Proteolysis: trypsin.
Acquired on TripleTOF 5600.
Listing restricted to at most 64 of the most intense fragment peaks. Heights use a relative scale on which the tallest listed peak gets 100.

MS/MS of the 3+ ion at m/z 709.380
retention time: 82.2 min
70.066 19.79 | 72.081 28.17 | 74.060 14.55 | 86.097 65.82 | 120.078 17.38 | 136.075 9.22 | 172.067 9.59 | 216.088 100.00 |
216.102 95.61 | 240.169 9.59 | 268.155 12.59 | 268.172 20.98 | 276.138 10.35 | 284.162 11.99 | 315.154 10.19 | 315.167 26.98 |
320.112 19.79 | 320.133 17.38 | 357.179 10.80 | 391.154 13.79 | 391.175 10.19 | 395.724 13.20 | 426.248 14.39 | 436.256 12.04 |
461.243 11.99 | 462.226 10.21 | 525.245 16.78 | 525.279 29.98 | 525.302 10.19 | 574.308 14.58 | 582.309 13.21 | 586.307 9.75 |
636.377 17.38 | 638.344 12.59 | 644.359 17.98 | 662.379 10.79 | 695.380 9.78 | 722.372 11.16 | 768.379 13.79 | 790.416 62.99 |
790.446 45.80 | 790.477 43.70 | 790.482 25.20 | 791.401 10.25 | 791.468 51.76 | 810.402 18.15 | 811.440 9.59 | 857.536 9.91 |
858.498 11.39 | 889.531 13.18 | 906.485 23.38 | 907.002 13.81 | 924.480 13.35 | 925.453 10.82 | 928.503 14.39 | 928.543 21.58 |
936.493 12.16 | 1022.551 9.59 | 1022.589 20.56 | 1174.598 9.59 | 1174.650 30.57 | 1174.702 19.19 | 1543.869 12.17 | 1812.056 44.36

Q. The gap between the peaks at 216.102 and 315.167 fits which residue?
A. The spacing of 99.065 matches valine (V), whose residue mass is 99.068.

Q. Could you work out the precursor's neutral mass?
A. 2125.118 Da, where the mass equals 3 times (m/z − 1.00728).

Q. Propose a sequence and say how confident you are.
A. TNVPGIWAIGDIVPGPALAHK [almost certain]

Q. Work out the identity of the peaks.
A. 74.060 (y1++), 284.162 (y2), 636.377 (y6), 790.446 (y8), 395.724 (y8++), 889.531 (y9), 1174.650 (y12), 644.359 (y13++), 1812.056 (y18), 906.485 (y18++), 216.102 (b2), 315.167 (b3), 582.309 (b6), 768.379 (b7), 357.179 (internal AIGD), 436.256 (internal PGPAL), 525.279 (internal PGIWA), 70.066 (Imm-P), 72.081 (Imm-V), 86.097 (Imm-L/I), 907.002 (y18++ iso1)